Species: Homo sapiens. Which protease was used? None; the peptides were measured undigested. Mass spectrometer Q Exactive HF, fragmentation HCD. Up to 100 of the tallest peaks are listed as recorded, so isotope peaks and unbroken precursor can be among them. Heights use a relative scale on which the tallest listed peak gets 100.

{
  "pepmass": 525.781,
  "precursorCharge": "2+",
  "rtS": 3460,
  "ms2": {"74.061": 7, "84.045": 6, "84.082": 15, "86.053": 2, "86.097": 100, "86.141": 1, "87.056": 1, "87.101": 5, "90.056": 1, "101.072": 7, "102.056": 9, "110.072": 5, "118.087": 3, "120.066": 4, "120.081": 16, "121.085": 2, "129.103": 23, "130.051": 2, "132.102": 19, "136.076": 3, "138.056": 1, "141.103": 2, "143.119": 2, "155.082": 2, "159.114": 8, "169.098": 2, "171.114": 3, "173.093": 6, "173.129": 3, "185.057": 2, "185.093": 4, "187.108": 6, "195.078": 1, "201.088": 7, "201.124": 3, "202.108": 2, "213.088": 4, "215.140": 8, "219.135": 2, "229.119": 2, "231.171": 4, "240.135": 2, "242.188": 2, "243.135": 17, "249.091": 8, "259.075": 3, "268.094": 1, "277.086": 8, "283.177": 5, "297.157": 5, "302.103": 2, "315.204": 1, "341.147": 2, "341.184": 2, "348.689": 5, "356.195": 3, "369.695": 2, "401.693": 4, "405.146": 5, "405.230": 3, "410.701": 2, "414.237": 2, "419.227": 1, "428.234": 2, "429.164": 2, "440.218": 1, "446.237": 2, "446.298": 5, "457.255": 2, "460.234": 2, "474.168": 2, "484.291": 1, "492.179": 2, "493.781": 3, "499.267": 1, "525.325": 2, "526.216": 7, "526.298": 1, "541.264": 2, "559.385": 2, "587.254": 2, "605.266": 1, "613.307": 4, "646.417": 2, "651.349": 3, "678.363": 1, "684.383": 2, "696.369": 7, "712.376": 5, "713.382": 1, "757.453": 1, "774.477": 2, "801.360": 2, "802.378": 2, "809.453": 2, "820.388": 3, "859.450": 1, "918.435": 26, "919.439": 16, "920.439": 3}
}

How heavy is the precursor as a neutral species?
1049.547 Da; that is (m/z − 1.00728) times 2.

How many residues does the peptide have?
9 residues long.

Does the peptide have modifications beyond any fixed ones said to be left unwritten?
Yes, oxidation on M1.

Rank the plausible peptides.
M[Oxidation]EQSIKSVL
Probability correct: 0.99
Lower-ranked matches: none found

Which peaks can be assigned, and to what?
{"84.045": "immonium E-H2O", "84.082": "immonium K-NH3", "86.097": "immonium L/I", "87.101": "immonium L/I iso1", "101.072": "immonium Q", "102.056": "immonium E", "132.102": "y1", "213.088": "b2-CH4SO", "215.140": "y4-NH3 2+", "231.171": "y2", "249.091": "a2", "259.075": "b2-H2O", "277.086": "b2", "315.204": "KSV internal", "341.147": "b3-CH4SO", "401.693": "b7-H2O 2+", "405.146": "b3", "410.701": "b7 2+", "446.298": "y4", "460.234": "b8 2+", "474.168": "b4-H2O", "492.179": "b4", "493.781": "precursor-CH4SO 2+", "541.264": "b5-CH4SO", "559.385": "y5", "587.254": "b5-H2O", "605.266": "b5", "646.417": "y6", "757.453": "y7-NH3", "774.477": "y7", "802.378": "b7-H2O", "820.388": "b7"}
Probably co-isolated: LELPDKHSL [z=2] - y2 219.135, b2 243.135, y3 356.195, y4 484.291, y6 696.369, y7 809.453